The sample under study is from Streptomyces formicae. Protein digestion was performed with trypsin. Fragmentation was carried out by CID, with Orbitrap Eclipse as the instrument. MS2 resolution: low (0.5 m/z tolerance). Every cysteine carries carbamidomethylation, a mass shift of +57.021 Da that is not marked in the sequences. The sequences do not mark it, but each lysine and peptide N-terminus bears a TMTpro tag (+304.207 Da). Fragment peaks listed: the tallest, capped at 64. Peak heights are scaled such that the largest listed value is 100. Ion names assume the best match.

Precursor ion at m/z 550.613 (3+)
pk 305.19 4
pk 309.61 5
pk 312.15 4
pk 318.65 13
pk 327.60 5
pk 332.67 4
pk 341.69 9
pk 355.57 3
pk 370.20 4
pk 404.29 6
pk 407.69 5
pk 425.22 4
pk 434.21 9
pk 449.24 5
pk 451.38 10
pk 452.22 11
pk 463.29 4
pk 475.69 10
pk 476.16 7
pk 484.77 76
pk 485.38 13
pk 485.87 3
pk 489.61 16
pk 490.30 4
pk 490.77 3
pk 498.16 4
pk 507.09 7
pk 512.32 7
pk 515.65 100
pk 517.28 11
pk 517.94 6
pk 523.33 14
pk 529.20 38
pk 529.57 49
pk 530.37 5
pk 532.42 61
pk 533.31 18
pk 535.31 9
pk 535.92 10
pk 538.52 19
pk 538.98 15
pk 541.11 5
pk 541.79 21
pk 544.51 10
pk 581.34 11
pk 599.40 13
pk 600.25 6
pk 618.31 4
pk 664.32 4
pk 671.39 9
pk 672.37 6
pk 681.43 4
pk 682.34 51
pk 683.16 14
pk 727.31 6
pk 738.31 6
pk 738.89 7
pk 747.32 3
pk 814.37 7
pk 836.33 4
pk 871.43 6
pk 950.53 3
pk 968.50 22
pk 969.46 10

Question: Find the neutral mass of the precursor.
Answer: First m/z − 1.00728, then × 3: 1648.817 Da.

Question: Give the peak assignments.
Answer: 312.15 (y_2); 425.22 (y_3); 512.32 (y_4); 599.40 (y_5); 727.31 (y_6); 814.37 (y_7); 407.69 (y_7²⁺); 871.43 (y_8); 968.50 (y_9); 484.77 (y_9²⁺); 535.31 (y_10²⁺); 452.22 (b_1); 581.34 (b_2); 682.34 (b_3); 341.69 (b_3²⁺); 836.33 (b_5); 950.53 (y_9-H2O); 664.32 (b_3-H2O); 517.28 (b_7-H2O²⁺); 600.25 (y_5 M+1); 683.16 (b_3 M+1); 969.46 (y_9 M+1)

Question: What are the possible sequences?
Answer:
* M(ox)ETPGSQSSLHR (prob. 99%)